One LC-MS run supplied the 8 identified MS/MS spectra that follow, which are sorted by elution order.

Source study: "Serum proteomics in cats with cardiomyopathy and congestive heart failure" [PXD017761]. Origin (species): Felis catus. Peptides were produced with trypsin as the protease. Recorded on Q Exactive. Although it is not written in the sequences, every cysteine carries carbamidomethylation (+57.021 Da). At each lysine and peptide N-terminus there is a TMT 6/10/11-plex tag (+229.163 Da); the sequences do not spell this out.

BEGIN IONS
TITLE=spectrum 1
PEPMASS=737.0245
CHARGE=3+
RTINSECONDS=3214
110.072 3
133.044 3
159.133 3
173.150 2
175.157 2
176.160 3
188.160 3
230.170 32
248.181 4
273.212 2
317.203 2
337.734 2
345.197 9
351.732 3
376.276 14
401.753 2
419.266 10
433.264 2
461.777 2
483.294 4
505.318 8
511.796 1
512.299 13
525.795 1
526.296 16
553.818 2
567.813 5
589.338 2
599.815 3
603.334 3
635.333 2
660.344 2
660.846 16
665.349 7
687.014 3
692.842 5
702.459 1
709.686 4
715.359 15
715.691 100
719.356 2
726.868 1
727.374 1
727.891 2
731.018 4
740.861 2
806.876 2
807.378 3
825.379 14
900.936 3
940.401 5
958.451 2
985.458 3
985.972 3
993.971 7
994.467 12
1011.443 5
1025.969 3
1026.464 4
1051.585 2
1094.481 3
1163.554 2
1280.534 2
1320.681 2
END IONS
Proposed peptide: DKYGEM[Oxidation]ADCCEK
Posterior probability: 99%
Formula: C83[13C]12H152N19[15N]3O31S3
Error: +2.1 ppm
Protein: Albumin (ALB, P49064)
Observed mass: 2208.052 Da
Interpreted peaks:
* 376.28 = y1
* 505.32 = y2
* 665.35 = y3
* 825.38 = y4
* 940.40 = y5
* 1011.44 = y6
* 345.20 = b1
* 702.46 = b2
* 351.73 = b2^2+
* 433.26 = b3^2+
* 461.78 = b4^2+
* 1051.59 = b5
* 526.30 = b5^2+
* 599.82 = b6^2+
* 635.33 = b7^2+
* 692.84 = b8^2+
* 807.38 = y4-18
* 1094.48 = y7-64
* 1320.68 = b8-64
* 317.20 = a1
* 715.69 = precursor-64^3+
* 731.02 = precursor-18^3+
* 133.04 = immonium C(cam)
* 230.17 = cleaved tag

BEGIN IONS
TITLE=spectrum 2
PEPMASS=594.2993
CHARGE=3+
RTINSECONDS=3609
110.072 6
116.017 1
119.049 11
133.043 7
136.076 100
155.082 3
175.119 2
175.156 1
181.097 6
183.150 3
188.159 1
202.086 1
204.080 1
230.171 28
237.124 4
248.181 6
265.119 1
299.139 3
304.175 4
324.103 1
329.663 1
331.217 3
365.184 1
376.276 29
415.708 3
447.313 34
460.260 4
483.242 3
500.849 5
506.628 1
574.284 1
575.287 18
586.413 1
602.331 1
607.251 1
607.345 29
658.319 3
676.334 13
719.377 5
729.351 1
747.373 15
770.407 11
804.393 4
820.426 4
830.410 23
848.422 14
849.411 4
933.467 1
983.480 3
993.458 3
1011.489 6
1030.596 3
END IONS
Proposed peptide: TEDTATYYCAK
Posterior probability: 99%
Formula: C72[13C]8H123N15[15N]2O26S
Error: +0.3 ppm
Observed mass: 1779.876 Da
Interpreted peaks:
* 376.28 = y1
* 447.31 = y2
* 607.35 = y3
* 304.18 = y3^2+
* 770.41 = y4
* 933.47 = y5
* 331.22 = b1
* 460.26 = b2
* 575.29 = b3
* 676.33 = b4
* 747.37 = b5
* 848.42 = b6
* 1011.49 = b7
* 658.32 = b4-18
* 830.41 = b6-18
* 719.38 = a5
* 820.43 = a6
* 237.12 = int TY-28
* 265.12 = int TY
* 324.10 = int YC
* 133.04 = immonium C(cam)
* 136.08 = immonium Y
* 230.17 = cleaved tag

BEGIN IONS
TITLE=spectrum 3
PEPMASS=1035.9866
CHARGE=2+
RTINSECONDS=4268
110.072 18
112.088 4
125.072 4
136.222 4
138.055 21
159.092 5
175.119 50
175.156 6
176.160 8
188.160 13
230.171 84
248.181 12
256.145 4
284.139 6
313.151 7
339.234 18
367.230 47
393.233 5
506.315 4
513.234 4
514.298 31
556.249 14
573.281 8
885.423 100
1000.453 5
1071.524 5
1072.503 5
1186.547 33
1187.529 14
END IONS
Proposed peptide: HFWQQDDPQSPWDR
Posterior probability: 90%
Formula: C91[13C]4H128N25[15N]O27
Error: +1.9 ppm
Protein: Apolipoprotein A-I (APOA1, A0ABI7YH13)
Observed mass: 2069.959 Da
Interpreted peaks:
* 175.12 = y1
* 573.28 = y4
* 885.42 = y7
* 1000.45 = y8
* 367.23 = b1
* 514.30 = b2
* 1071.52 = b6
* 1186.55 = b7
* 556.25 = y4-17
* 339.23 = a1
* 256.15 = int PW-28
* 284.14 = int PW
* 313.15 = int PQS
* 110.07 = immonium H
* 112.09 = immonium R-17
* 159.09 = immonium W
* 230.17 = cleaved tag

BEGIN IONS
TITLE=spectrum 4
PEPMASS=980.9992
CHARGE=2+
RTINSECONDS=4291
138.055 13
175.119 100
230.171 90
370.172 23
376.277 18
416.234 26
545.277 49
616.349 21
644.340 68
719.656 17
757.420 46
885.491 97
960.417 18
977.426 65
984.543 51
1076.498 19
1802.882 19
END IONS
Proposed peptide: GEEVLQVPMSSTSPDR
Posterior probability: 90%
Formula: C79[13C]4H138N21[15N]O30S
Error: +3.3 ppm
Protein: Ig-like domain-containing protein (A1BG, A0ABI8APP3)
Observed mass: 1959.984 Da
Interpreted peaks:
* 175.12 = y1
* 977.43 = y9
* 1076.50 = y10
* 416.23 = b2
* 545.28 = b3
* 644.34 = b4
* 757.42 = b5
* 885.49 = b6
* 984.54 = b7
* 370.17 = y3-17
* 960.42 = y9-17
* 616.35 = a4
* 230.17 = cleaved tag

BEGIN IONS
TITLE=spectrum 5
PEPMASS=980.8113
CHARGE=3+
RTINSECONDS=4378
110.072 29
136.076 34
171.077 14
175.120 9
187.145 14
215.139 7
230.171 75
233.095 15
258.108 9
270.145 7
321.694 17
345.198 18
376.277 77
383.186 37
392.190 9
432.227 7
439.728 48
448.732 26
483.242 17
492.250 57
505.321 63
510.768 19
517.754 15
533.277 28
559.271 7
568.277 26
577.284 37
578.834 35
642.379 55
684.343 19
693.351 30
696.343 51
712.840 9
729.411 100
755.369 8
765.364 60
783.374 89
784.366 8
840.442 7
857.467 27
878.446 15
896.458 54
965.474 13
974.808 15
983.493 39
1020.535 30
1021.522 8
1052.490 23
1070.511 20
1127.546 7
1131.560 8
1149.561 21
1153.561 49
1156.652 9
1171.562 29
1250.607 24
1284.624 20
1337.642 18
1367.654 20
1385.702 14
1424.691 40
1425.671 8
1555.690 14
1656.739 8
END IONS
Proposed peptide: DSTYSLSSTLTMSSTEYQSHEK
Posterior probability: 99%
Formula: C119[13C]8H200N28[15N]2O47S
Error: +0.3 ppm
Observed mass: 2939.412 Da
Interpreted peaks:
* 376.28 = y1
* 505.32 = y2
* 642.38 = y3
* 321.69 = y3^2+
* 729.41 = y4
* 857.47 = y5
* 1020.54 = y6
* 510.77 = y6^2+
* 1149.56 = y7
* 1250.61 = y8
* 1337.64 = y9
* 1424.69 = y10
* 712.84 = y10^2+
* 345.20 = b1
* 432.23 = b2
* 533.28 = b3
* 696.34 = b4
* 783.37 = b5
* 896.46 = b6
* 983.49 = b7
* 1070.51 = b8
* 1171.56 = b9
* 1385.70 = b11
* 840.44 = y5-17
* 1131.56 = y7-18
* 765.36 = b5-18
* 878.45 = b6-18
* 965.47 = b7-18
* 1153.56 = b9-18
* 974.81 = precursor-18^3+
* 187.15 = int TL-28
* 215.14 = int TL
* 233.10 = int TM
* 110.07 = immonium H
* 136.08 = immonium Y
* 230.17 = cleaved tag

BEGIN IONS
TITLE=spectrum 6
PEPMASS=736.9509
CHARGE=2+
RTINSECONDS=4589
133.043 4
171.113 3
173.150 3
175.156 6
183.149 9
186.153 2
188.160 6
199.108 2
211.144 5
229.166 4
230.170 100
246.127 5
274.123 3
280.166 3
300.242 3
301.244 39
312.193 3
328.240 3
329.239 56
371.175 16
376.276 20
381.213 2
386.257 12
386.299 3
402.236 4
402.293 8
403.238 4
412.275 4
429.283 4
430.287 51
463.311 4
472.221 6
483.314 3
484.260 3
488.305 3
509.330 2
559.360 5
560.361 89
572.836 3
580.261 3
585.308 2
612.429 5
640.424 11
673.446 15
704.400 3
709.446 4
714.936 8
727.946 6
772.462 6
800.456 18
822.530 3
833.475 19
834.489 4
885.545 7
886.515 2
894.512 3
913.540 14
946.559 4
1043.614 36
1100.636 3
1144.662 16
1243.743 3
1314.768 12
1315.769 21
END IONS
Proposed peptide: VTPICLPSK
Posterior probability: 99%
Formula: C61[13C]8H119N13[15N]2O17S
Error: +2.3 ppm
Observed mass: 1471.887 Da
Interpreted peaks:
* 376.28 = y1
* 463.31 = y2
* 560.36 = y3
* 673.45 = y4
* 833.48 = y5
* 946.56 = y6
* 1043.61 = y7
* 1144.66 = y8
* 572.84 = y8^2+
* 329.24 = b1
* 430.29 = b2
* 640.42 = b4
* 800.46 = b5
* 913.54 = b6
* 412.28 = b2-18
* 509.33 = b3-18
* 301.24 = a1
* 402.29 = a2
* 612.43 = a4
* 772.46 = a5
* 885.55 = a6
* 727.95 = precursor-18^2+
* 171.11 = int TP-28
* 183.15 = int PI-28
* 199.11 = int TP
* 211.14 = int PI
* 246.13 = int IC-28
* 274.12 = int IC
* 312.19 = int TPI
* 371.18 = int PIC
* 472.22 = int TPIC
* 484.26 = int PICL
* 133.04 = immonium C(cam)
* 230.17 = cleaved tag

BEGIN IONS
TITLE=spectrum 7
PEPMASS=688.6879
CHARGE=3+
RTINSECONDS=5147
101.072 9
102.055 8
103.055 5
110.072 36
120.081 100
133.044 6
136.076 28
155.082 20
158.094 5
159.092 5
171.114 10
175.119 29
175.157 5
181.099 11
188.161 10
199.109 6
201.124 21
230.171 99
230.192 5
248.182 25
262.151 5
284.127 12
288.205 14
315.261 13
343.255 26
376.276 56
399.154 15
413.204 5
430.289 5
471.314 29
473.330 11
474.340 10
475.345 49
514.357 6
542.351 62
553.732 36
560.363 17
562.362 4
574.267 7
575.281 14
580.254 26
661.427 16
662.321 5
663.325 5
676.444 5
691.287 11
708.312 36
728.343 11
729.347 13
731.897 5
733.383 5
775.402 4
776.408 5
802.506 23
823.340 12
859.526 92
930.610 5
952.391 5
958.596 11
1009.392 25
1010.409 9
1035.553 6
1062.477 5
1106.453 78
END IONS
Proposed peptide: LQAFLGVPGEDQGCTSR
Posterior probability: 99%
Formula: C85[13C]4H143N24[15N]O29S
Error: +5.3 ppm
Protein: Angiotensinogen (AGT, A0ABI7XUA2)
Observed mass: 2063.042 Da
Interpreted peaks:
* 175.12 = y1
* 262.15 = y2
* 580.25 = y5
* 708.31 = y6
* 823.34 = y7
* 1106.45 = y10
* 553.73 = y10^2+
* 343.26 = b1
* 471.31 = b2
* 542.35 = b3
* 802.51 = b5
* 859.53 = b6
* 958.60 = b7
* 158.09 = y1-17
* 691.29 = y6-17
* 315.26 = a1
* 514.36 = a3
* 155.08 = int PG
* 171.11 = int LG
* 284.13 = int PGE
* 399.15 = int PGED
* 101.07 = immonium Q
* 102.06 = immonium E
* 120.08 = immonium F
* 133.04 = immonium C(cam)
* 230.17 = cleaved tag

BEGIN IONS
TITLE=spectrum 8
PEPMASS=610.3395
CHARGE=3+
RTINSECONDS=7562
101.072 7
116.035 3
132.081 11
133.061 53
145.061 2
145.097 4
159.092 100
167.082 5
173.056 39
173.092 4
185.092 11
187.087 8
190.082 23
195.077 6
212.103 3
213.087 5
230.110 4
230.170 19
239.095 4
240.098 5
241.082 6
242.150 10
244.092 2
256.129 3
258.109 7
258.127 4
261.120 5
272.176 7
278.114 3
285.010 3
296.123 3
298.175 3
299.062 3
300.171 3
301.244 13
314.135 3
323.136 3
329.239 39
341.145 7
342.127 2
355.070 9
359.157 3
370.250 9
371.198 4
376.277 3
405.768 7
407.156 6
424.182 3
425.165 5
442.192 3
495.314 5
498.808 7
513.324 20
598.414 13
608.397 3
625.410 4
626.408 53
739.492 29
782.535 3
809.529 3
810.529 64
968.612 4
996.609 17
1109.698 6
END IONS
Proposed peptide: VPSILAWIQETTAGN
Posterior probability: 99%
Formula: C80[13C]4H134N19[15N]O25
Error: +1.8 ppm
Observed mass: 1827.997 Da
Interpreted peaks:
* 133.06 = y1
* 190.08 = y2
* 261.12 = y3
* 329.24 = b1
* 513.32 = b3
* 626.41 = b4
* 739.49 = b5
* 810.53 = b6
* 996.61 = b7
* 1109.70 = b8
* 116.04 = y1-17
* 173.06 = y2-17
* 244.09 = y3-17
* 495.31 = b3-18
* 608.40 = b4-18
* 301.24 = a1
* 598.41 = a4
* 782.54 = a6
* 968.61 = a7
* 145.10 = int TA-28
* 167.08 = int PS-18
* 173.09 = int TA
* 185.09 = int PS
* 240.10 = int QE-18
* 242.15 = int IQ
* 258.11 = int QE
* 272.18 = int WI-28
* 298.18 = int PSI
* 300.17 = int WI
* 341.15 = int QET-18
* 359.16 = int QET
* 101.07 = immonium Q
* 159.09 = immonium W
* 230.17 = cleaved tag